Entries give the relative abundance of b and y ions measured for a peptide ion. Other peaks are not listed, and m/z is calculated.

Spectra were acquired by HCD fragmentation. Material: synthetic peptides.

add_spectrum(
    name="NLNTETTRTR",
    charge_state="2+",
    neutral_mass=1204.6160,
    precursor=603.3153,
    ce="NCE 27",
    mass_to_charge=np.array([228.134, 175.119, 489.752, 546.294, 978.496, 634.363, 1031.512, 276.167, 864.453, 443.225, 342.177, 930.464]),
    rel=np.array([100, 72, 60, 46, 46, 45, 44, 26, 26, 20, 20, 15]),
    annotation=["b2", "y1", "y8++", "y9++", "y8", "y5", "b9", "y2", "y7", "b4", "b3", "b8"]
)

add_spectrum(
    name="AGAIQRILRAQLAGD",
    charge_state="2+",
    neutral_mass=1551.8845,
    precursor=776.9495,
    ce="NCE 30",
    mass_to_charge=np.array([710.431, 525.830, 490.312, 200.103, 956.552, 823.515, 589.859, 313.187, 681.920, 843.468, 597.347, 262.103, 730.384, 375.187, 646.401, 191.066, 134.045, 129.066]),
    rel=np.array([100, 59, 46, 43, 40, 36, 34, 30, 29, 29, 24, 23, 23, 23, 20, 19, 14, 13]),
    annotation=["b7", "b10++", "b9++", "b3", "y9", "b8", "b11++", "b4", "b13++", "y8", "b6", "y3", "y7", "y4", "b12++", "y2", "y1", "b2"]
)

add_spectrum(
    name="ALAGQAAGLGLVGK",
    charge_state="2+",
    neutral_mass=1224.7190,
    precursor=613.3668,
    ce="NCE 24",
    mass_to_charge=np.array([185.128, 785.488, 714.451, 643.414, 1041.605, 204.134, 521.306, 970.568, 256.166, 473.308, 303.203, 441.246, 512.283, 913.547, 313.187, 577.848, 583.320, 457.277, 1022.599, 586.392, 485.788, 753.425, 416.287, 923.531, 147.113, 640.341, 810.447, 1079.621, 357.729, 393.248, 1154.689]),
    rel=np.array([100, 86, 76, 66, 58, 57, 53, 53, 47, 33, 28, 27, 26, 17, 15, 15, 13, 10, 10, 9, 9, 7, 7, 6, 5, 4, 4, 1, 1, 1, 1]),
    annotation=["b2", "y9", "y8", "y7", "y12", "y2", "y12++", "y11", "b3", "y5", "y3", "b5", "b6", "y10", "b4", "y13++", "b7", "y10++", "b12", "y6", "y11++", "b9", "y4", "b11", "y1", "b8", "b10", "b13", "y8++", "y9++", "y13"]
)

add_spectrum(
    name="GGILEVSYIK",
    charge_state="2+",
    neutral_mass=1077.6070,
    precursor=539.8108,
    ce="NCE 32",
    mass_to_charge=np.array([851.487, 738.403, 228.134, 609.361, 510.292, 260.197, 423.260, 147.113, 341.218, 426.247, 511.300, 470.261, 115.050, 964.571, 569.329]),
    rel=np.array([100, 99, 59, 56, 27, 14, 13, 12, 6, 4, 4, 3, 2, 2, 1]),
    annotation=["y7", "y6", "b3", "y5", "y4", "y2", "y3", "y1", "b4", "y7++", "y9++", "b5", "b2", "y8", "b6"]
)

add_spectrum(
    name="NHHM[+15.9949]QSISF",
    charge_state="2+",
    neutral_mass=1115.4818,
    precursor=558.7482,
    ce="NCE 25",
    mass_to_charge=np.array([253.118, 476.209, 376.151, 864.378, 432.693, 166.086, 865.387, 751.294, 332.635, 433.197, 664.262, 389.168, 951.410, 252.109]),
    rel=np.array([100, 81, 56, 52, 49, 31, 30, 18, 10, 10, 10, 9, 8, 6]),
    annotation=["y2", "b8++", "b6++", "b7", "b7++", "y1", "y7", "b6", "b5++", "y7++", "b5", "b3", "b8", "b2"]
)

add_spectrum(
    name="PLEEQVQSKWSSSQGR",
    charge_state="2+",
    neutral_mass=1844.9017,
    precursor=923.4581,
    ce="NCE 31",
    mass_to_charge=np.array([1150.560, 807.374, 1022.501, 1249.628, 621.295, 597.288, 340.187, 818.390, 469.229, 211.144, 935.469, 1377.687, 696.356, 1506.729, 753.868, 874.932, 1635.772, 534.263, 824.415, 447.231, 175.119, 1039.542, 232.140, 689.347, 1225.621, 360.199, 911.447, 625.318, 1748.856, 575.784, 1312.653]),
    rel=np.array([100, 88, 84, 62, 49, 47, 45, 39, 34, 34, 32, 32, 27, 26, 21, 20, 17, 17, 13, 12, 10, 9, 8, 7, 7, 6, 6, 3, 3, 3, 3]),
    annotation=["y10", "y7", "y9", "y11", "y6", "b5", "b3", "y14++", "b4", "b2", "y8", "y12", "b6", "y13", "y13++", "y15++", "y14", "y5", "b7", "y4", "y1", "b9", "y2", "y12++", "b10", "y3", "b8", "y11++", "y15", "y10++", "b11"]
)

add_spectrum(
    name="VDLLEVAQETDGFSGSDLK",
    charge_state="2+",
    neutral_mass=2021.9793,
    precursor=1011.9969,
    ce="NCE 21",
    mass_to_charge=np.array([1354.612, 669.382, 570.313, 1283.575, 1026.474, 1155.516, 606.309, 740.419, 328.187, 1453.681, 997.520, 810.399, 925.426, 868.477, 519.277, 441.271, 1582.723, 260.197, 1417.685, 848.407, 147.113, 753.378, 1098.568, 375.224, 1213.595, 904.949, 1504.717, 791.865, 462.256, 1270.616, 1648.770]),
    rel=np.array([100, 84, 78, 65, 62, 58, 57, 50, 41, 40, 40, 35, 35, 32, 25, 23, 20, 18, 17, 14, 14, 13, 10, 10, 9, 7, 6, 6, 5, 5, 3]),
    annotation=["y13", "b6", "b5", "y12", "y10", "y11", "y6", "b7", "b3", "y14", "b9", "y8", "y9", "b8", "y5", "b4", "y15", "y2", "b13", "y16++", "y1", "y7", "b10", "y3", "b11", "y17++", "b14", "y15++", "y4", "b12", "b16"]
)

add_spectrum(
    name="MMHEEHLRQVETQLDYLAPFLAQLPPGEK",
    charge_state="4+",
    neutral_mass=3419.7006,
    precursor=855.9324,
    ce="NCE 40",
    mass_to_charge=np.array([527.282, 939.435, 430.230, 825.380, 147.113, 839.462, 710.827, 640.366, 400.147, 761.350, 646.305, 1020.967, 333.177, 881.922, 529.190, 658.232, 952.546, 768.425, 1099.615, 596.771, 276.155, 795.291]),
    rel=np.array([100, 39, 25, 13, 13, 12, 11, 9, 9, 9, 8, 7, 7, 6, 5, 4, 4, 4, 4, 3, 3, 3]),
    annotation=["y5", "b15++", "y4", "b13++", "y1", "y8", "b11++", "y6", "b3", "b12++", "b10++", "b16++", "y3", "b14++", "b4", "b5", "y9", "y7", "y10", "b9++", "y2", "b6"]
)

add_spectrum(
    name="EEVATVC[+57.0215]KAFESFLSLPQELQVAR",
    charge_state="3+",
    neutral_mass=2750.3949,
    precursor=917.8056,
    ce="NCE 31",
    mass_to_charge=np.array([940.521, 470.764, 1140.637, 259.092, 1053.605, 358.161, 715.410, 586.367, 1253.721, 843.468, 473.283, 429.198, 676.314, 530.246, 175.119, 527.306, 246.156, 345.224, 1351.620, 1135.545, 629.314, 1264.588, 988.477, 917.989, 632.798, 749.848, 568.276, 1498.688, 806.390, 789.345, 849.906, 906.448, 1487.822, 1400.790, 1197.628, 422.238, 459.223, 1162.109, 494.742]),
    rel=np.array([100, 28, 17, 10, 7, 7, 6, 5, 4, 4, 4, 4, 3, 3, 3, 3, 3, 3, 3, 3, 3, 3, 2, 2, 2, 1, 1, 1, 1, 1, 1, 1, 1, 1, 1, 1, 1, 1, 1]),
    annotation=["y8", "y8++", "y10", "b2", "y9", "b3", "y6", "y5", "y11", "y7", "y4", "b4", "b12++", "b5", "y1", "y9++", "y2", "y3", "b12", "b10", "b6", "b11", "b9", "y16++", "b11++", "b13++", "b10++", "b13", "b14++", "b7", "b15++", "b16++", "y13", "y12", "y21++", "y7++", "b8++", "y20++", "b9++"]
)

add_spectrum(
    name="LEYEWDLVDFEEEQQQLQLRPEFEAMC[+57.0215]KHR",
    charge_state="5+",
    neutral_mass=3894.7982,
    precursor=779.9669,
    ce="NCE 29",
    mass_to_charge=np.array([851.419, 907.961, 787.390, 971.991, 243.134, 730.848, 836.346, 1036.020, 949.430, 731.344, 175.119, 1164.570, 802.381, 1100.049, 1304.587, 733.702, 600.303, 1229.092, 535.240, 605.643, 567.949, 1163.526, 648.329, 819.730, 1293.613, 691.016, 721.319, 525.262, 401.694, 312.178, 366.176]),
    rel=np.array([100, 74, 61, 56, 55, 54, 53, 50, 49, 48, 48, 36, 31, 27, 24, 24, 24, 22, 21, 21, 21, 21, 19, 19, 15, 15, 13, 13, 12, 11, 10]),
    annotation=["y13++", "y14++", "y12++", "y15++", "b2", "y11++", "b6", "y16++", "b7", "y5", "y1", "y18++", "y6", "y17++", "y10", "y17+++", "y4", "y19++", "b4", "y14+++", "y13+++", "b9", "y15+++", "y19+++", "y20++", "y16+++", "b5", "y12+++", "y6++", "y2", "y5++"]
)

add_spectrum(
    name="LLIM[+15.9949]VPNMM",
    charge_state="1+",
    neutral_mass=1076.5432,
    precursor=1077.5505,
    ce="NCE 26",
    mass_to_charge=np.array([492.194, 586.363, 487.295, 591.263, 928.499, 738.298, 340.259, 851.382, 797.459, 227.175]),
    rel=np.array([100, 96, 56, 31, 25, 12, 7, 6, 4, 4]),
    annotation=["y4", "b5", "b4", "y5", "b8", "y6", "b3", "y7", "b7", "b2"]
)

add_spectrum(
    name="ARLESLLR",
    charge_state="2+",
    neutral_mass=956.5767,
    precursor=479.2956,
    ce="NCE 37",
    mass_to_charge=np.array([175.119, 730.446, 670.388, 488.319, 617.362, 557.304, 470.272, 783.472, 228.146, 288.203, 443.777, 401.287, 341.230, 279.156, 365.727, 335.698, 235.640]),
    rel=np.array([100, 57, 50, 43, 35, 33, 20, 16, 15, 7, 6, 6, 2, 1, 1, 1, 1]),
    annotation=["y1", "y6", "b6", "y4", "y5", "b5", "b4", "b7", "b2", "y2", "y7++", "y3", "b3", "b5++", "y6++", "b6++", "b4++"]
)

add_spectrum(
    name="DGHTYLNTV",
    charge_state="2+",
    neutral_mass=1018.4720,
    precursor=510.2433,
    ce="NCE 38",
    mass_to_charge=np.array([411.162, 574.226, 310.115, 110.071, 219.134, 687.310, 118.086, 801.353]),
    rel=np.array([100, 91, 82, 62, 56, 54, 47, 18]),
    annotation=["b4", "b5", "b3", "imm(H)", "y2", "b6", "y1", "b7"]
)